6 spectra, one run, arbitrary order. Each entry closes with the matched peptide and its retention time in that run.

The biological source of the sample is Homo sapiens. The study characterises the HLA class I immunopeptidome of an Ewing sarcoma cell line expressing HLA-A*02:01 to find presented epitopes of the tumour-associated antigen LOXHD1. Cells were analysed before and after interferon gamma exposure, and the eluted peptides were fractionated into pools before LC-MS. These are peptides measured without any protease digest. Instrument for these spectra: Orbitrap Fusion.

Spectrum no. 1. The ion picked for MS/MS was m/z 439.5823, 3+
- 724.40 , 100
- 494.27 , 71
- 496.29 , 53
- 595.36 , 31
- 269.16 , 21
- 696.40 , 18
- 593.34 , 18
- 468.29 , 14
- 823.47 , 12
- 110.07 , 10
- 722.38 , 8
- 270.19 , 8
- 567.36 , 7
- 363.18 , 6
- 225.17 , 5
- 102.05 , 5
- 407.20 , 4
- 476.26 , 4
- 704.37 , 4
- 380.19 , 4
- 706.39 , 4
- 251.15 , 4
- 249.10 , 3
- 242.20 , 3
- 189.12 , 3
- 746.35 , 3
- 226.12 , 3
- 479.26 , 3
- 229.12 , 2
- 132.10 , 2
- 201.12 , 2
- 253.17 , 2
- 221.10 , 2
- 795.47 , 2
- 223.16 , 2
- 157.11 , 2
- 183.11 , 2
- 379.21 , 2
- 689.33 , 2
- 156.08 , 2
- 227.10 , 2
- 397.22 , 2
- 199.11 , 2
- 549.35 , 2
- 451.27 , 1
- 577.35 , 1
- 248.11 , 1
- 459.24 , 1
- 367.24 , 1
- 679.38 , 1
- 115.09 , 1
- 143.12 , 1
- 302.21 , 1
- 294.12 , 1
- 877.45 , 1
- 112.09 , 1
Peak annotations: 724.40 b6 | 494.27 y4 | 496.29 b4 | 595.36 b5 | 269.16 y2 | 696.40 a6 | 593.34 y5 | 468.29 a4 | 823.47 b7 | 110.07 Imm-H | 722.38 y6 | 270.19 b2 | 567.36 a5 | 363.18 int(PQH) | 102.05 Imm-E | 476.26 y4-H2O | 704.37 y6-H2O | 380.19 y3-NH3 | 706.39 b6-H2O | 251.15 y2-H2O | 242.20 a2 | 226.12 int(PQ) | 479.26 b4-NH3 | 229.12 int(EV) | 132.10 y1 | 201.12 int(EV-CO) | 253.17 b2-NH3 | 795.47 a7 | 379.21 y3-H2O | 227.10 int(PE) | 397.22 y3 | 199.11 int(PE-CO) | 577.35 b5-H2O | 367.24 b3 | 112.09 Imm-R-NH3
Plausible peptides:
1. RLPEVEVPQHL - 99%
RT (min): 59.5

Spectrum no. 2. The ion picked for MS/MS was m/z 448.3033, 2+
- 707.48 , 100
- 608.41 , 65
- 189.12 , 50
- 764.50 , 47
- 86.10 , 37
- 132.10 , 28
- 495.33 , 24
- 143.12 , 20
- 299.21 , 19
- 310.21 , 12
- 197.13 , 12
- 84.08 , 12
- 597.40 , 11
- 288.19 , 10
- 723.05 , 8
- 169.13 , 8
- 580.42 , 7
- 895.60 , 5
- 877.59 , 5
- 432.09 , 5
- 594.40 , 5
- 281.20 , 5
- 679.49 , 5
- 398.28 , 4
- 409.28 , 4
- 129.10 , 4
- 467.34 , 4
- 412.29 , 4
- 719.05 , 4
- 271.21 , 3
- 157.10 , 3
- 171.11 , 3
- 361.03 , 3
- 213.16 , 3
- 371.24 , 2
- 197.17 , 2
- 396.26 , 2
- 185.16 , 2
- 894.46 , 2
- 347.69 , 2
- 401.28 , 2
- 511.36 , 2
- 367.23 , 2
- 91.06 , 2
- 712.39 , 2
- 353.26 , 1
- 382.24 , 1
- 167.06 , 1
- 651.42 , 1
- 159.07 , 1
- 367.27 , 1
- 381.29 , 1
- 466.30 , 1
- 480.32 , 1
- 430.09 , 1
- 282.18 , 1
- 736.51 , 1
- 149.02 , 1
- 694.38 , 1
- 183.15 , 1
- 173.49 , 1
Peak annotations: 707.48 b7 | 608.41 b6 | 189.12 y2 | 764.50 b8 | 86.10 Imm-L/I | 132.10 y1 | 495.33 b5 | 299.21 b3 | 310.21 int(IPV) | 197.13 int(PV) | 84.08 Imm-K-NH3 | 597.40 y6 | 288.19 y3 | 169.13 int(PV-CO) | 580.42 a6 | 895.60 prec | 281.20 b3-H2O | 679.49 a7 | 409.28 int(PVLV) | 129.10 int(VG-CO) | 467.34 a5 | 271.21 a3 | 157.10 int(VG) | 171.11 y2-H2O | 213.16 int(VL) | 396.26 b4 | 185.16 int(VL-CO) | 401.28 y4 | 367.23 int(GIPV) | 466.30 int(PVLVG) | 282.18 b3-NH3 | 736.51 a8
Plausible peptides:
1. KGIPVLVGL - 99%
RT (min): 80.1

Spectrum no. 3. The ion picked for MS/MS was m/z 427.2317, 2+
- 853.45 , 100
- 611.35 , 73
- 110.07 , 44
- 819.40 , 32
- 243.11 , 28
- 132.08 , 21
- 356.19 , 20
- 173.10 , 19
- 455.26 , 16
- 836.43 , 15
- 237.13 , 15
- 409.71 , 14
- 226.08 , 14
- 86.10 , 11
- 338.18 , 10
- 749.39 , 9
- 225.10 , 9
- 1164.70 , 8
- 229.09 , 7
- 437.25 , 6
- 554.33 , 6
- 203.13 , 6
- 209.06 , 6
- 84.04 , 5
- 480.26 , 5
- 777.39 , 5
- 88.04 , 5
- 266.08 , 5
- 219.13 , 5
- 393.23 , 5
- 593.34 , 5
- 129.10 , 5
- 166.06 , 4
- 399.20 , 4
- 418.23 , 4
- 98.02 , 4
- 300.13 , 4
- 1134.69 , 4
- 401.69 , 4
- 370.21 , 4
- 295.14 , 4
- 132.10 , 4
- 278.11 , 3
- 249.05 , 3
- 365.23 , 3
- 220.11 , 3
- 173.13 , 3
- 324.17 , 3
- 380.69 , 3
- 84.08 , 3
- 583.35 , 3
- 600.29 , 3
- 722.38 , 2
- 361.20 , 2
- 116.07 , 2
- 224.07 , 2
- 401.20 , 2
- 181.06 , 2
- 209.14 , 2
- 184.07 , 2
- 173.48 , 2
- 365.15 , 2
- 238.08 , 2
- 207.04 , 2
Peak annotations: 853.45 prec | 611.35 y6 | 110.07 Imm-H | 243.11 b2 | 356.19 y3 | 455.26 y4 | 237.13 int(VH) | 226.08 b2-NH3 | 86.10 Imm-L/I | 338.18 y3-H2O | 225.10 b2-H2O | 437.25 y4-H2O | 554.33 y5 | 84.04 Imm-Q-NH3 | 480.26 b5-H2O | 219.13 y2 | 393.23 int(GVVH) | 593.34 y6-H2O | 399.20 b4 | 418.23 prec-H2O++ | 300.13 b3 | 370.21 y7++ | 132.10 y1 | 324.17 int(VHS) | 722.38 y7-NH3 | 361.20 y7-H2O++ | 209.14 int(VH-CO)
Plausible peptides:
1. NQGVVHSI - 99%
RT (min): 31.2

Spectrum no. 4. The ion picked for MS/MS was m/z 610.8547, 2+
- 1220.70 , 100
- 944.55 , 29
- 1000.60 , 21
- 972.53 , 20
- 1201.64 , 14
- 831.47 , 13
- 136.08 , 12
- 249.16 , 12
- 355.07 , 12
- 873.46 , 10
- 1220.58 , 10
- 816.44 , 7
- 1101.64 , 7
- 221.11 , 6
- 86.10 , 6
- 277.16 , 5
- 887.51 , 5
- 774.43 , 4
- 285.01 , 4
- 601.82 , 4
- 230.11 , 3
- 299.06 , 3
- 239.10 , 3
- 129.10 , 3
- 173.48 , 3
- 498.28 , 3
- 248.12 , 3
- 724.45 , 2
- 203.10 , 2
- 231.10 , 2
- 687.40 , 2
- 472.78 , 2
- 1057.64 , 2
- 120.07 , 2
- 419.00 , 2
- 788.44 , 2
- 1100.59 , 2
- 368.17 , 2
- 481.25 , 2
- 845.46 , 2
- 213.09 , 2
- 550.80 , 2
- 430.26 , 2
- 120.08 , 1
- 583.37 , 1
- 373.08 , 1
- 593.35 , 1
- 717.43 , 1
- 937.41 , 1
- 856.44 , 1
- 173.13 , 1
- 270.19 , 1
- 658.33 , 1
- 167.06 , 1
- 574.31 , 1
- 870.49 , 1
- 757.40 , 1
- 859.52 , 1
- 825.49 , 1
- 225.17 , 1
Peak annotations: 1220.70 prec | 944.55 y8 | 1000.60 b8 | 831.47 y7 | 136.08 Imm-Y | 249.16 a2 | 1101.64 b9 | 221.11 y2 | 86.10 Imm-L/I | 277.16 b2 | 887.51 b7 | 774.43 b6 | 498.28 int(INNR) | 203.10 y2-H2O | 472.78 y8++ | 1057.64 y9 | 120.07 y1 | 717.43 y6 | 870.49 b7-NH3 | 757.40 b6-NH3 | 859.52 a7
Plausible peptides:
1. YLINNRLITT - 99%
RT (min): 65.0

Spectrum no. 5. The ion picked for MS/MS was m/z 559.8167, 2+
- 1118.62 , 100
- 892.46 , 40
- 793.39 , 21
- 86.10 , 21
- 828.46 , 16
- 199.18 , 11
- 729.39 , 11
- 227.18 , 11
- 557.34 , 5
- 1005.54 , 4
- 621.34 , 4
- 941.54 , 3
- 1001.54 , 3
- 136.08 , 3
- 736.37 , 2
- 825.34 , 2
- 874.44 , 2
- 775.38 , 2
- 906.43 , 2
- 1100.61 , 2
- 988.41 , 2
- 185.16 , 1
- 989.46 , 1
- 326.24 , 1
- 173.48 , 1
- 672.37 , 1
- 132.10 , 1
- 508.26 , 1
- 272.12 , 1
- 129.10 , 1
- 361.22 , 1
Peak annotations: 1118.62 prec | 892.46 y8 | 793.39 y7 | 86.10 Imm-L/I | 828.46 y8-CH4SO | 199.18 a2 | 729.39 y7-CH4SO | 227.18 b2 | 557.34 y5-CH4SO | 1005.54 y9 | 621.34 y5 | 941.54 y9-CH4SO | 1001.54 b9 | 736.37 y6 | 874.44 y8-H2O | 775.38 y7-H2O | 326.24 b3 | 672.37 y6-CH4SO | 508.26 y4 | 272.12 int(VGD) | 361.22 y3
Plausible peptides:
1. ILVGDLM(ox)RSV - 99%
RT (min): 62.4

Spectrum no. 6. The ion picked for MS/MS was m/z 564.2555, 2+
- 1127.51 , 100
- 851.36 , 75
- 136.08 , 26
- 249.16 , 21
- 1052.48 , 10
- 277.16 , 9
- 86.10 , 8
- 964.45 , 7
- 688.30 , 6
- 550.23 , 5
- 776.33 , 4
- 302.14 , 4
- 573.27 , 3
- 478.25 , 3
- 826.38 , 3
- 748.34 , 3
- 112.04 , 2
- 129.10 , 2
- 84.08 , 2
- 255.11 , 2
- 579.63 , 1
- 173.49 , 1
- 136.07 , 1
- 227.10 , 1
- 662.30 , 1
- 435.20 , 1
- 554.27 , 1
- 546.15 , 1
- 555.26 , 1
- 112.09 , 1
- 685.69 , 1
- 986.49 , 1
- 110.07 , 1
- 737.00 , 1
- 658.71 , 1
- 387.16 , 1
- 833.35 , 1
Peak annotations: 1127.51 prec | 851.36 y7 | 136.08 Imm-Y | 249.16 a2 | 1052.48 b8 | 277.16 b2 | 86.10 Imm-L/I | 964.45 y8 | 688.30 y6 | 550.23 int(YDRD) | 302.14 y3 | 573.27 y5 | 826.38 b6 | 227.10 int(PE) | 435.20 int(YDR) | 555.26 prec-H2O++ | 112.09 Imm-R-NH3 | 387.16 int(DRD) | 833.35 y7-H2O
Plausible peptides:
1. YIYDRDPEG - 99%
RT (min): 38.1